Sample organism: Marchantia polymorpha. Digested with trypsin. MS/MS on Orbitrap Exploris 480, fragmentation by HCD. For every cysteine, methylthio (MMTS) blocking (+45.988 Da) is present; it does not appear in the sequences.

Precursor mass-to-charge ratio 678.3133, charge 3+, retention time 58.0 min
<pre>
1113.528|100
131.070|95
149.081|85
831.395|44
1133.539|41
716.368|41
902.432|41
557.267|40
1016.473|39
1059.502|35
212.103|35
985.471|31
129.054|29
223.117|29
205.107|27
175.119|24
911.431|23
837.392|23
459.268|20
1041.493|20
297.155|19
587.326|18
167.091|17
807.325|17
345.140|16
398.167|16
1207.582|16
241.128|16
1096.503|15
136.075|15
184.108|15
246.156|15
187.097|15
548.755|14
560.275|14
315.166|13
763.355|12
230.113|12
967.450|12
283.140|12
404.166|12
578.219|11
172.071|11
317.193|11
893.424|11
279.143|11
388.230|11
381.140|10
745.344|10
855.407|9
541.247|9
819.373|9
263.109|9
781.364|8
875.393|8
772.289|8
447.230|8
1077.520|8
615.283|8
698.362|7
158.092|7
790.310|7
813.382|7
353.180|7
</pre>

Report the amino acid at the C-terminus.
It is arginine (R).

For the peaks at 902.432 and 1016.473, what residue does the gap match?
The gap comes to 114.041. The residue that fits is asparagine (N), residue mass 114.043.

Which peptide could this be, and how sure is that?
TQDYAGNGLPNADEQAAAAR, secure

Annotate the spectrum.
136.075: immonium Y
158.092: y1-17
172.071: internal GN
175.119: y1
212.103: b2-18
230.113: b2
246.156: y2
283.140: internal PNA
317.193: y3
345.140: b3
388.230: y4
398.167: internal PNAD
459.268: y5
548.755: y11-17^2
557.267: y11^2
587.326: y6
698.362: y7-18
716.368: y7
807.325: b8
813.382: y8-18
831.395: y8
902.432: y9
1016.473: y10
1096.503: y11-17
1113.528: y11

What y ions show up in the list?
y1, y2, y3, y4, y5, y6, y7, y8, y9, y10 and y11.

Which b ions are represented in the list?
b2, b3 and b8.

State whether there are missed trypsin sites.
Zero.